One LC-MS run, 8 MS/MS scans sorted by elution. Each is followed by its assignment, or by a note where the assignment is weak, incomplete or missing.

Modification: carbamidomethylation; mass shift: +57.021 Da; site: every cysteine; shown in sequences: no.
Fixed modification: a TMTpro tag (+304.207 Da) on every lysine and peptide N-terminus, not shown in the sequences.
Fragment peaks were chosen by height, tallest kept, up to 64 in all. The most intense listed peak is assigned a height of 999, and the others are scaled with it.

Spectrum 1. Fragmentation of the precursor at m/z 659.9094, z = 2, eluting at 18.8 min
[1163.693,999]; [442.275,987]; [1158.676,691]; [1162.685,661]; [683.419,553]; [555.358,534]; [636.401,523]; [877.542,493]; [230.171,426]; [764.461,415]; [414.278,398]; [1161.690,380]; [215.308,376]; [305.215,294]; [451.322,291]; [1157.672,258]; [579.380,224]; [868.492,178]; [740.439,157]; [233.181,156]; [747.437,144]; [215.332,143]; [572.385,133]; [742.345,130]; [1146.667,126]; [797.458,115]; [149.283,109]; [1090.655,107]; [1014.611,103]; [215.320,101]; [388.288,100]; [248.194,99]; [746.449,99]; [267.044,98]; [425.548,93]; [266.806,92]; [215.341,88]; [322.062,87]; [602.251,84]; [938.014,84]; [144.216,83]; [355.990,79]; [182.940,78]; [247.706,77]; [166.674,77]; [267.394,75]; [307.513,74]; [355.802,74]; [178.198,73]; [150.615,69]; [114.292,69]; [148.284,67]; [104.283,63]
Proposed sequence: HLQGGAK - 0.99
Modifications: only the fixed ones
Order taken from the database: none
Peaks accounted for: tag ion 305.22, a1 414.28, b1 442.28, y1 451.32, b2 555.36, y3 579.38, y4 636.40, b3 683.42, b4 740.44, y5-NH3 747.44, y5 764.46, b5 797.46, b6 868.49, y6 877.54

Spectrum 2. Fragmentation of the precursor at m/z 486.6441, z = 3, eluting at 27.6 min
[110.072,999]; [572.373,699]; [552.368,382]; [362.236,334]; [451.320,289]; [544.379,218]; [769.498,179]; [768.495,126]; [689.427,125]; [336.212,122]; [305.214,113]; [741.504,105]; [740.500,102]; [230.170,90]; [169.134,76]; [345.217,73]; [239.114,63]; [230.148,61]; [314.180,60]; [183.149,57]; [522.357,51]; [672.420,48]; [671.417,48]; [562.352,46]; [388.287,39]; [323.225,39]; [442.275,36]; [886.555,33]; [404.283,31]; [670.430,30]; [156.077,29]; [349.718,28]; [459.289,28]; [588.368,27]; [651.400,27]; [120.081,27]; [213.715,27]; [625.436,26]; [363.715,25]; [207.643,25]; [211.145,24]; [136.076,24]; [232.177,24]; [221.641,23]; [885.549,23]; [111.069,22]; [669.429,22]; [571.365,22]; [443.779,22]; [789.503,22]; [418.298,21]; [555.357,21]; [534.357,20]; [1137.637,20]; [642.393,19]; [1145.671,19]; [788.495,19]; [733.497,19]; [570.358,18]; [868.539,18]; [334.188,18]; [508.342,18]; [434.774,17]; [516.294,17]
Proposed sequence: GPLPVHTK at M+1 - 0.99
Modifications: only the fixed ones
Order taken from the database: none
Peaks accounted for: Imm-H 110.07, int(PL-CO) 183.15, int(PL) 211.15, int(HT) 239.11, tag ion 305.21, int(PVH) 334.19, y3-H2O^2 336.21, y3^2 345.22, b1 362.24, y1 451.32, b2 459.29, y2-H2O 534.36, a3 544.38, y2 552.37, b3 572.37, b4 669.43, b4 13C 670.43, y3-H2O 671.42, y3-H2O 13C 672.42, y3 689.43, a5 740.50, a5 13C 741.50, b5 768.50, b5 13C 769.50, y4 788.50, y4 13C 789.50, y5 885.55, y5 13C 886.56

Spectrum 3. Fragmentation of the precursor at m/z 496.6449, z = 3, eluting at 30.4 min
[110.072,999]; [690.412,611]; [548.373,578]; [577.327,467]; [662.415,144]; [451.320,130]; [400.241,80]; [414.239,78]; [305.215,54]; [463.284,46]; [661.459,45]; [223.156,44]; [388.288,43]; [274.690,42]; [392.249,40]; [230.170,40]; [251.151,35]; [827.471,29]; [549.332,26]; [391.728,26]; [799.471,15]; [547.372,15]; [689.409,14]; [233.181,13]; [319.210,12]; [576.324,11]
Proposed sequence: SANLHLPK - 0.99
Modifications: only the fixed ones
Order taken from the database: none
Peaks accounted for: Imm-H 110.07, int(LH-CO) 223.16, int(LH) 251.15, y2^2 274.69, tag ion 305.22, b1 392.25, b5^2 414.24, y1 451.32, b2 463.28, y2 548.37, a3 549.33, b3 577.33, y3 661.46, a4 662.42, b4 690.41, a5 799.47, b5 827.47

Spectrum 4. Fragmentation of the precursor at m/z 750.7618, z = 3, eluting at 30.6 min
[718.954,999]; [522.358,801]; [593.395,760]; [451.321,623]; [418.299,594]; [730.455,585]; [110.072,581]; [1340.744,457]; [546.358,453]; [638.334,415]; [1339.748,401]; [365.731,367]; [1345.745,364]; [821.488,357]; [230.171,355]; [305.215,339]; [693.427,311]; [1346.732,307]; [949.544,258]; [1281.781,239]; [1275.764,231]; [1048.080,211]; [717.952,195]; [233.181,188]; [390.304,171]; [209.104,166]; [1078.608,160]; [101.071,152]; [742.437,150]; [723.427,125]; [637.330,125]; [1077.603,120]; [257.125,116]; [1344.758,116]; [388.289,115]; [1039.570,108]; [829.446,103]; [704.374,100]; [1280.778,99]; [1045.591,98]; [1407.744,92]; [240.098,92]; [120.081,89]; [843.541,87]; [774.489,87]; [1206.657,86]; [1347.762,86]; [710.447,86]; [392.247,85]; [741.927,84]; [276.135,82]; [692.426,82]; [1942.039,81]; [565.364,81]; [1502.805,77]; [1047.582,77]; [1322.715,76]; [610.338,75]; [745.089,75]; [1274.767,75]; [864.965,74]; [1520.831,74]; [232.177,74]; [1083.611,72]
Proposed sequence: LQFQQQQNSIHAAK at M+1 - 0.95
Modifications: only the fixed ones
Order taken from the database: Q7-S9
Peaks accounted for: Imm-Q 101.07, Imm-H 110.07, Imm-F 120.08, int(HA) 209.10, int(QQ) 257.13, int(QF) 276.14, tag ion 305.22, y4^2 365.73, a1 390.30, b1 418.30, y1 451.32, y2 522.36, b2 546.36, y3 593.40, b3 693.43, y4 730.46, b4 821.49, y5 843.54, b5 949.54, b6 1077.60, b6 13C 1078.61, b10-NH3 1502.81

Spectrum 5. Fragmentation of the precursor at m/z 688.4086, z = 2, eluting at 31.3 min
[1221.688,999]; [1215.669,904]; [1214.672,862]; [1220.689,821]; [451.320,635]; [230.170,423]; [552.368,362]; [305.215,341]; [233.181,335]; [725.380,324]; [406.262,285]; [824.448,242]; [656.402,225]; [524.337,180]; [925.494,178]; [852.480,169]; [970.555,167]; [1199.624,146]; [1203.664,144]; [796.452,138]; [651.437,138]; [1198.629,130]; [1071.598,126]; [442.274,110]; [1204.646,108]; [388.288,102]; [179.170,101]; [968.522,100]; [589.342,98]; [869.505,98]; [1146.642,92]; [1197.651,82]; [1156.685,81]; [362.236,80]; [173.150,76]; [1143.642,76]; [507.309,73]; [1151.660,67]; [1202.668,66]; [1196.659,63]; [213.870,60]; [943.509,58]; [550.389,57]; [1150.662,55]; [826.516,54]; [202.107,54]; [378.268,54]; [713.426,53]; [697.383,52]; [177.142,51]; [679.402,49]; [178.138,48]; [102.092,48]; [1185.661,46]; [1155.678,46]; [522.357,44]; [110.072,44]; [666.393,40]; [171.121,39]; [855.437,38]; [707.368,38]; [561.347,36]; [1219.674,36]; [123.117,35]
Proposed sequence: no confident match

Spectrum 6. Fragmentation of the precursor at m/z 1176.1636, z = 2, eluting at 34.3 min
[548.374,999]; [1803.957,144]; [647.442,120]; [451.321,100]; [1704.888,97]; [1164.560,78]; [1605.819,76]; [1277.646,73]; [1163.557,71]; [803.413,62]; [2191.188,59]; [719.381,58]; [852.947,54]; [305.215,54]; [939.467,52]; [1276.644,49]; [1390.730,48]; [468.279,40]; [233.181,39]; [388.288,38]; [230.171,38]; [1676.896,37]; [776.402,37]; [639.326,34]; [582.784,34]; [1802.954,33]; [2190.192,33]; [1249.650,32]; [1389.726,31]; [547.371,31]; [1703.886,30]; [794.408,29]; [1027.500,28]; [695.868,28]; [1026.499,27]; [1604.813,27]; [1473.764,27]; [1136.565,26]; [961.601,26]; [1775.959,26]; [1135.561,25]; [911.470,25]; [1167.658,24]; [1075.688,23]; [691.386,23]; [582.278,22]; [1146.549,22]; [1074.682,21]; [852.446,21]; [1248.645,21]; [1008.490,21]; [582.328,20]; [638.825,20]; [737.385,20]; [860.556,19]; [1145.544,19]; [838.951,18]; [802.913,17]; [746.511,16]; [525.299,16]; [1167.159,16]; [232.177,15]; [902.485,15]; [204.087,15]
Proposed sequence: YGGHGYSHILTNVVPK at M+1 - 0.99
Modifications: only the fixed ones
Order taken from the database: G3-H4
Peaks accounted for: tag ion 305.22, y1 451.32, b1 468.28, b2 525.30, y2 548.37, b8^2 582.28, b8^2 13C 582.78, b9^2 638.83, b9^2 13C 639.33, y3 647.44, a4 691.39, b4 719.38, y4 746.51, b5 776.40, b12^2 802.91, b12^2 13C 803.41, b13^2 852.45, b13^2 13C 852.95, y5 860.56, a6 911.47, b6 939.47, y6 961.60, b7-H2O 1008.49, b7 1026.50, b7 13C 1027.50, y7 1074.68, y7 13C 1075.69, a8 1135.56, a8 13C 1136.57, b8-H2O 1145.54, b8-H2O 13C 1146.55, b8 1163.56, b8 13C 1164.56, p-NH3^2 1167.16, p-NH3^2 13C 1167.66, a9 1248.65, a9 13C 1249.65, b9 1276.64, b9 13C 1277.65, b10 1389.73, b10 13C 1390.73, b12 1604.81, b12 13C 1605.82, b13 1703.89, b13 13C 1704.89, b14 1802.95, b14 13C 1803.96

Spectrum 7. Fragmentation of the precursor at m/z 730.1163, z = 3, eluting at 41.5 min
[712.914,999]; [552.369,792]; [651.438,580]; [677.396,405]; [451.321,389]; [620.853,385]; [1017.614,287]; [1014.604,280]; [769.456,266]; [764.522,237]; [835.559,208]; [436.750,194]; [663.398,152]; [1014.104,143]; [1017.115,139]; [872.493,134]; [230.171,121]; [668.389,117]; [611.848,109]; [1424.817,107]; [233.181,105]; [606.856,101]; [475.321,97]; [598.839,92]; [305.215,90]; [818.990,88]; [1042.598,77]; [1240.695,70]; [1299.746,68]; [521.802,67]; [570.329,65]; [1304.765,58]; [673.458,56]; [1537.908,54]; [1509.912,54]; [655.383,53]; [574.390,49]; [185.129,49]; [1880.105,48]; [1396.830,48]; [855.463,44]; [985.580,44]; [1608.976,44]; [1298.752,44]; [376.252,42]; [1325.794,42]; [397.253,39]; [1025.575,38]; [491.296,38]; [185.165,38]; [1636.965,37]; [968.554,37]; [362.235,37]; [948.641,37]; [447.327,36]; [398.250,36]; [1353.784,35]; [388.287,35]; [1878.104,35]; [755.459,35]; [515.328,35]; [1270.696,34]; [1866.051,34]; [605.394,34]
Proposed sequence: ARPQDLGPTIAIVTK - 0.99
Modifications: only the fixed ones
Order taken from the database: R2-D5
Peaks accounted for: int(IA) 185.13, tag ion 305.22, b1 376.25, b5^2 436.75, y1 451.32, b2-NH3 515.33, b7^2 521.80, y2 552.37, b8^2 570.33, b9-H2O^2 611.85, b9^2 620.85, y3 651.44, b10-H2O^2 668.39, b10^2 677.40, b11^2 712.91, y4 764.52, b12^2 769.46, b13^2 818.99, y5 835.56, b5-NH3 855.46, b5 872.49, y6 948.64, b6-NH3 968.55, b6 985.58, a7 1014.60, b7-NH3 1025.58, b7 1042.60, b9 1240.70, a10 1325.79, b10 1353.78, a11 1396.83, b11 1424.82, a12 1509.91, b12 1537.91, a13 1608.98, b13 1636.97

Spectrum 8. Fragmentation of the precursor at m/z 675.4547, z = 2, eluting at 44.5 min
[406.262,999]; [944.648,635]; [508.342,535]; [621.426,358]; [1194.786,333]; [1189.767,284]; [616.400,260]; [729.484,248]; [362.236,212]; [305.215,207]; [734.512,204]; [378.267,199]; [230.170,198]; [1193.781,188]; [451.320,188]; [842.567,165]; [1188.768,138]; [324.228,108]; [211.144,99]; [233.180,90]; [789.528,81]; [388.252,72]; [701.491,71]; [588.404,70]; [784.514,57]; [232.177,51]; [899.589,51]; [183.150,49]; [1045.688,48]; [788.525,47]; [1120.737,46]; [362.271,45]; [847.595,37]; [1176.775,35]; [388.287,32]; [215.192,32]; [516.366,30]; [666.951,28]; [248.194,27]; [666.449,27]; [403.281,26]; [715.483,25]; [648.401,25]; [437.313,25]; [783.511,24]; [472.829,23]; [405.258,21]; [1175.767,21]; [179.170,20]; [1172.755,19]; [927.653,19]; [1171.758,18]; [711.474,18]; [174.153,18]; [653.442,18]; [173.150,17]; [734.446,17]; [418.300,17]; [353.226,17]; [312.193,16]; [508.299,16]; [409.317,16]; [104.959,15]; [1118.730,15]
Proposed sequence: TPLLLGK - 0.99
Modifications: only the fixed ones
Order taken from the database: none
Peaks accounted for: int(PL-CO) 183.15, int(PL) 211.14, tag ion 305.22, int(PLL) 324.23, a1 378.27, b1 406.26, int(PLLL) 437.31, y1 451.32, y6^2 472.83, y2 508.34, a3 588.40, b3 616.40, y3 621.43, p-H2O^2 666.45, p-H2O^2 13C 666.95, a4 701.49, b4-H2O 711.47, b4 729.48, y4 734.51, b5 842.57, y5 847.60, b6 899.59, y6 944.65

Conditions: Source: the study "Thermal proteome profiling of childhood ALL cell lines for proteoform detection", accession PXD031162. Source species: Homo sapiens. Cells heated 3 min at 8 temperatures (41–63 °C), freeze-thaw lysis, soluble fraction digested with Lys-C/trypsin, TMTpro 16-plex labeled (two cell lines per set), HiRIEF fractionation (pI 3-10), nanoLC C18 on Q Exactive HF, DDA top5 HCD. Sample details: material: cells; health: childhood B cell precursor acute lymphoblastic leukemia; extract: soluble protein after heat treatment; fraction: 57. Proteins were digested with trypsin. Run on Q Exactive HF, fragmented with HCD.